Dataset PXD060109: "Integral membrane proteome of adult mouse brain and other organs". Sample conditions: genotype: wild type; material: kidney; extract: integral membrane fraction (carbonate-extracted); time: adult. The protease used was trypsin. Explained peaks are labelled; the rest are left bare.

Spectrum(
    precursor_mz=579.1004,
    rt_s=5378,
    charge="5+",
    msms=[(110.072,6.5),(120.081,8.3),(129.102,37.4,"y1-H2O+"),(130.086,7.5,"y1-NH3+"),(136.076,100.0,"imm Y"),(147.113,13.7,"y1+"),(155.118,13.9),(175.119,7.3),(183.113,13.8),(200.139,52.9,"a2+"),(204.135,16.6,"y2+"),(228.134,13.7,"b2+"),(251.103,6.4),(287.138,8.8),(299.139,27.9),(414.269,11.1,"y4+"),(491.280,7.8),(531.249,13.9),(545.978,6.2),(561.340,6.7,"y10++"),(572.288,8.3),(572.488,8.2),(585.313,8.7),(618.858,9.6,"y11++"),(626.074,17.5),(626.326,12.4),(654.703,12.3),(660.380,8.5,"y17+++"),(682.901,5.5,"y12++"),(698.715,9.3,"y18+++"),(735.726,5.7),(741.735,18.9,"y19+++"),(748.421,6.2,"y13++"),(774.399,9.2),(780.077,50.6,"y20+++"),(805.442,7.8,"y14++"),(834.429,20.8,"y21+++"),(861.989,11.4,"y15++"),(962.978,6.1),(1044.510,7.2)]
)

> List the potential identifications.
NLYYDEDQKLNMKDNVRPLQPLGK 99%

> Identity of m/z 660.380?
m/z 660.380 is labelled y17+++, which refers to the last 17 residues (QKLNMKDNVRPLQPLGK), charge 3+.

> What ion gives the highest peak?
m/z 136.076, ion imm Y, the immonium ion of tyrosine.

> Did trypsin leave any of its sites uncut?
2, located after K9 and K13.